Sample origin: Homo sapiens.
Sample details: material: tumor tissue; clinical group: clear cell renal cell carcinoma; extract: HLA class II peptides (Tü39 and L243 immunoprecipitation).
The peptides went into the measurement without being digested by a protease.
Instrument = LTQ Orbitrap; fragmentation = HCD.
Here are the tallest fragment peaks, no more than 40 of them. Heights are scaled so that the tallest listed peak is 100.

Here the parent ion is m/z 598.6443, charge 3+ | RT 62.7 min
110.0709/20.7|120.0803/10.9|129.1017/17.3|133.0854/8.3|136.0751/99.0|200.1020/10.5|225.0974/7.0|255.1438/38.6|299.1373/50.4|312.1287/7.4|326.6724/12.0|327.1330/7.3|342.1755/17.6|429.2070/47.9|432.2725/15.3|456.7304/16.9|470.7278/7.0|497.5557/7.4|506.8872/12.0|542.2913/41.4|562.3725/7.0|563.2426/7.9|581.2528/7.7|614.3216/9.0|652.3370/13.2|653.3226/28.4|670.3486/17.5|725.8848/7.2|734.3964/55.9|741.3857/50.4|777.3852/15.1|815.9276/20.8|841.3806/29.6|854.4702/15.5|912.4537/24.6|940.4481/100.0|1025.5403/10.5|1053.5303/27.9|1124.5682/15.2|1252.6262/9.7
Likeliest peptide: YYGTREAVIAQISSHV
Est. probability: 0.99
Mods: none
Theoretical neutral mass: 1792.9108 Da
Matched intensity: 85%
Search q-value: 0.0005
Species: Homo sapiens
Fragment assignments: y2 255.1438 | y3 342.1755 | y4 429.2070 | y5 542.2913 | y6 670.3486 | y7 741.3857 | y8 854.4702 | y14++ 734.3964 | y15++ 815.9276 | b2 327.1330 | b7 841.3806 | b8 940.4481 | b8++ 470.7278 | b9 1053.5303 | b10 1124.5682 | b11 1252.6262 | y6-H2O 652.3370 | y6-NH3 653.3226 | y6-H2O++ 326.6724 | y14-NH3++ 725.8848 | a2 299.1373 | a8 912.4537 | a9 1025.5403 | internal AQ 200.1020 | internal SH 225.0974 | internal SSH 312.1287 | immonium H 110.0709 | immonium Y 136.0751